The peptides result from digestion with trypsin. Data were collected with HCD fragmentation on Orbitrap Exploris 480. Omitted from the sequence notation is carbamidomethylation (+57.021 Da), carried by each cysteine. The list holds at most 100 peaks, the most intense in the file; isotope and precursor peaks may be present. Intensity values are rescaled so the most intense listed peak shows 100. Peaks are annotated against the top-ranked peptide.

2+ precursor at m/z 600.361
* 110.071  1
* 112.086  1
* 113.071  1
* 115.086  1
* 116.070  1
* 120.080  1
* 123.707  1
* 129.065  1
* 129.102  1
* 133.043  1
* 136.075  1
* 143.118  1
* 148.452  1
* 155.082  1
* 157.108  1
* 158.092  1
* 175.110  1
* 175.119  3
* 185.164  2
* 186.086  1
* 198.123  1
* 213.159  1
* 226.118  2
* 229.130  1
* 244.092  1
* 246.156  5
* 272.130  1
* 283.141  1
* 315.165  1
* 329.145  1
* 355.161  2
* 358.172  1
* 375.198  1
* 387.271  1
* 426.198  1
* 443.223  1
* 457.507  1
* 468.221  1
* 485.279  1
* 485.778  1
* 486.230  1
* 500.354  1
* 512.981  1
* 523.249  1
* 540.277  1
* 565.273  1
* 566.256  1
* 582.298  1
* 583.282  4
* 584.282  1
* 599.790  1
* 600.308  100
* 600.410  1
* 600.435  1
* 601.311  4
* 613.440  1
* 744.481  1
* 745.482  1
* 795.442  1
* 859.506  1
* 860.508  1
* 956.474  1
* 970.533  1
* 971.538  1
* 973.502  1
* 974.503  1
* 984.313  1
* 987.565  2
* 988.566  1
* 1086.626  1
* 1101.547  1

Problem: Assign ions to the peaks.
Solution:
175.12: y1 +R
387.27: y3 +VL
500.35: y4 +L
613.44: y5 +I
744.48: y6 +M
859.51: y7 +D
987.57: y8 +Q
1086.63: y9 +V
213.16: b2 +IV
157.11: y1-H2O
158.09: y1-NH3
970.53: y8-NH3
485.28: y8-H2O²⁺
795.44: b7-H2O
185.16: a2
112.09: immonium R-NH3
485.78: y8-H2O²⁺+i
745.48: y6+i
860.51: y7+i
971.54: y8-NH3+i
988.57: y8+i

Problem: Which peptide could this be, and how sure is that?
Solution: IVQDMILVLR (prob. 99%)

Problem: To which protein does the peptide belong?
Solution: C2 domain-containing protein (HID58_072289, A0ABQ7Z497, Brassica napus), residues 458 to 467 (shared; other genes: 5).

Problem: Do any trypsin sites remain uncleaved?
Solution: Count: 0.

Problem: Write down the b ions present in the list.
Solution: b2.